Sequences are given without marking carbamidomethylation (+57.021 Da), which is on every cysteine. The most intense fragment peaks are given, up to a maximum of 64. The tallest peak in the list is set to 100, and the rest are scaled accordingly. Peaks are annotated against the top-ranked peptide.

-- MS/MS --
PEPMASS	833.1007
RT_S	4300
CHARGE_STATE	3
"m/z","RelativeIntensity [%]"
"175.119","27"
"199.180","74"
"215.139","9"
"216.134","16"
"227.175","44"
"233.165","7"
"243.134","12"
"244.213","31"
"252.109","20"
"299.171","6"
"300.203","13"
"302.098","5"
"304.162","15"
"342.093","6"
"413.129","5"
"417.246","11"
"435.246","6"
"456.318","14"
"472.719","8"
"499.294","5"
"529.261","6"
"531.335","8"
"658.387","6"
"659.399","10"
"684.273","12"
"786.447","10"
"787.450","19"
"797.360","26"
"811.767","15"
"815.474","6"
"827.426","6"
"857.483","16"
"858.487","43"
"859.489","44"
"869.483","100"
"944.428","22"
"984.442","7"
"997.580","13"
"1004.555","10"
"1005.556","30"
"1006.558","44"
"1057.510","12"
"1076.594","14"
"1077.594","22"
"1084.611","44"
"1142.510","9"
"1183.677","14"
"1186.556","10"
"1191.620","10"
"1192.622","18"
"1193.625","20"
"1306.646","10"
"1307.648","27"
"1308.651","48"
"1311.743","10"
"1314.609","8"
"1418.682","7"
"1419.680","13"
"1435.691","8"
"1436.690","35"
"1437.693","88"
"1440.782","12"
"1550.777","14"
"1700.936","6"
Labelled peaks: 175.119 (y1+), 252.109 (b2+), 417.246 (internal-GVIF), 435.246 (y7++), 472.719 (b8++), 499.294 (y8++), 529.261 (b9++), 684.273 (b6+), 797.360 (b7+), 811.767 (parent-CH4SO+++), 827.426 (parent-NH3+++), 869.483 (y7+), 944.428 (b8+), 997.580 (y8+), 1057.510 (b9+), 1084.611 (y9+), 1183.677 (y10+), 1186.556 (b10+), 1311.743 (y11+), 1314.609 (b11+), 1440.782 (y12+), 1700.936 (y14+)
Best hit: HNEM[+15.9949]GVIFIEQVSKPLENLQR
Est. probability: 99%
PTMs: oxidation on M4
Formula: C109H177N31O34S
Calculated monoisotopic mass: 2496.2795 Da
Precursor error: +0.3 ppm
Cleavages seen: 11 of 20
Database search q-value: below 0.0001
Protein: F-BAR domain-containing protein (EHI_065490, B1N368)
Neutral mass: 2496.280 Da
Order not shown by the fragments: H1-N2, E3-V6, P15-Q20

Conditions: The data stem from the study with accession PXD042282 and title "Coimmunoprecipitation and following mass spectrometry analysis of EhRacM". The sample comes from Entamoeba histolytica HM-1:IMSS. The proteins were cleaved with trypsin. Instrument: Orbitrap Fusion Lumos.